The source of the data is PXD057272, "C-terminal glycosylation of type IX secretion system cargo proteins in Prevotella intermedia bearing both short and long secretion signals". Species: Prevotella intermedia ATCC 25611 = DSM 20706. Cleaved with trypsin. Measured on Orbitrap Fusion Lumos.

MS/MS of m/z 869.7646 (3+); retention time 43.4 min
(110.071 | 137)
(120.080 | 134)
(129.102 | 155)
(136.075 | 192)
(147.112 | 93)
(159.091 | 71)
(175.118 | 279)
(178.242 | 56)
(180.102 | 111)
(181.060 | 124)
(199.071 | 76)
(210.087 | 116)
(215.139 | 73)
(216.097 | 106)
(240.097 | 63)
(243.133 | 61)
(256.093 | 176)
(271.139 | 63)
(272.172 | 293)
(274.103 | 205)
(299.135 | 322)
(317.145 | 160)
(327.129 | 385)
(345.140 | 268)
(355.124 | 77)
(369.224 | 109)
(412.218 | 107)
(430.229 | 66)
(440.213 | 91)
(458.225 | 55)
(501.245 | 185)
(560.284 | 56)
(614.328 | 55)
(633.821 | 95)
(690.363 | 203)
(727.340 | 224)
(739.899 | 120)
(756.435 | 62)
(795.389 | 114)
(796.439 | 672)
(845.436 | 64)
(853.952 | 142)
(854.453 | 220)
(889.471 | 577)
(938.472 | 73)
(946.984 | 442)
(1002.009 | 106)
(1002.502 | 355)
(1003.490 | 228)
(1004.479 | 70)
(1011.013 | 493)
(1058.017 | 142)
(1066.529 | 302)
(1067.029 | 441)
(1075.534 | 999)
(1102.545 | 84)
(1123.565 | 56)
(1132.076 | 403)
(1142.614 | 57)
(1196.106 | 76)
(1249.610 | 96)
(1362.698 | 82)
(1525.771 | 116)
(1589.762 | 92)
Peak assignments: y_1 +R (175.118); y_3 +YY (501.245); y_5 +PE (727.340); y_8²⁺ +VHR (560.284); y_9²⁺ +F (633.821); y_10²⁺ +L (690.363); y_11²⁺ +V (739.899); y_12²⁺ +L (796.439); y_13²⁺ +D (853.952); y_14²⁺ +A (889.471); y_15²⁺ +D (946.984); y_16²⁺ +Q (1011.013); y_17²⁺ +E (1075.534); y_18²⁺ +I (1132.076); y_20²⁺ +GA (1196.106); b_3 +ESG (274.103); b_4 +A (345.140); b_5 +I (458.225); y_8-NH3 (1102.545); y_9-NH3 (1249.610); y_10-NH3 (1362.698); y_13-NH3²⁺ (845.436); y_15-NH3²⁺ (938.472); y_16-H2O²⁺ (1002.009); y_17-H2O²⁺ (1066.529); y_17-NH3²⁺ (1067.029); y_18-NH3²⁺ (1123.565); b_2-H2O (199.071); b_3-H2O (256.093); b_4-H2O (327.129); b_5-H2O (440.213); a_4 (317.145); a_5 (430.229); int IE-CO (215.139); int SGA (216.097); int IE (243.133); H immonium (110.071); F immonium (120.080); Y immonium (136.075); y_13²⁺+i (854.453)
Call: ESGAIEQDADLVLFVHRPEYYR [high]
Mods: none | Monoisotopic mass: 2606.2765 Da | Precursor error: -1.7 ppm | Explained intensity: 74% | Cleavages seen: 16 of 21 | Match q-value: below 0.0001 | Neutral mass: 2606.272 Da | Stretches of unproven order: E1-S2, V15-R17, P18-E19